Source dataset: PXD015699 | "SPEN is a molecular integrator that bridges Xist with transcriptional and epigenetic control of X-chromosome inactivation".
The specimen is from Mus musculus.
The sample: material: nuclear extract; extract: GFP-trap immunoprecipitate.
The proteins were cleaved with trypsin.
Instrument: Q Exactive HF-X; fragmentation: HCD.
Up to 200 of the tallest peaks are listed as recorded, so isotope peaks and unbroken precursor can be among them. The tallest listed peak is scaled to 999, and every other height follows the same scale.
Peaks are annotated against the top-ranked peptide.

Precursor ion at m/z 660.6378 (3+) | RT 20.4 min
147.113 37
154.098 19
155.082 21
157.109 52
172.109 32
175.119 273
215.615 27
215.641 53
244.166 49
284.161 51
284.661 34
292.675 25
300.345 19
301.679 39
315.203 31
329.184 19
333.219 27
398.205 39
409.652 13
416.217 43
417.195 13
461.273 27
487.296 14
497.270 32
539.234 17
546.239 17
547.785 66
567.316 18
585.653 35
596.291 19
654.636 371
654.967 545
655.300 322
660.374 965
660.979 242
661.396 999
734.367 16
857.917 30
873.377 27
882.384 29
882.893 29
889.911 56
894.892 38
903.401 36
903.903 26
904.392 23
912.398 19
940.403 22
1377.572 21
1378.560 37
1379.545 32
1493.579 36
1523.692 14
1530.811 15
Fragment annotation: 175.119 [y1], 244.166 [y3(2+)], 301.679 [y4(2+)], 912.398 [y13(2+)], 417.195 [b3], 546.239 [b4], 940.403 [b7], 539.234 [b8(2+)], 1378.560 [b10], 1493.579 [b11], 903.401 [b13(2+)], 157.109 [y1-18], 292.675 [y4-18(2+)], 894.892 [b13-17(2+)], 654.636 [precursor-18(3+)], 654.967 [precursor-17(3+)], 655.300 [precursor-17(3+) 13C], 903.903 [b13(2+) 13C]
Best hit: RMEEEQHHWDDRRR (prob. 99%)
Share of listed intensity explained: 38%
Backbone bonds with an ion: 8 of 13
Protein match: Zinc finger RNA-binding protein (Zfr, O88532)
Location: 670-683
Precursor neutral mass: 1978.892 Da
Stretches of unproven order: M2-E3, E5-H7, W9-D10